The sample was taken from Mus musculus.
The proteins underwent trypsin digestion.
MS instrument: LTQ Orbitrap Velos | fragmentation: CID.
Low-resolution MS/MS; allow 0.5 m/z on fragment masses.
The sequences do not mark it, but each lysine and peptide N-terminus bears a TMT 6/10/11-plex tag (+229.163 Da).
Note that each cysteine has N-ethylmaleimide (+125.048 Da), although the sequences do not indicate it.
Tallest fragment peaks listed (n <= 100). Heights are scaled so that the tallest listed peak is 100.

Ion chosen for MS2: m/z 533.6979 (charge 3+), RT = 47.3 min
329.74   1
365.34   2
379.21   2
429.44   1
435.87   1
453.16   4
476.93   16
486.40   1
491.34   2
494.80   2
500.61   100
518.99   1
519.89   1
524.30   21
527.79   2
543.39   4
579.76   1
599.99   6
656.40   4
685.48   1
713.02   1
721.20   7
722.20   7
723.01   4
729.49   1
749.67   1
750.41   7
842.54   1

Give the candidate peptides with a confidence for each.
KAVLTNILLR [very high, 99%]

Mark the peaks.
379.21 [b3 2+] | 543.39 [b6 2+] | 599.99 [b7 2+] | 656.40 [b8 2+]

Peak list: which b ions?
b3, b6, b7 and b8.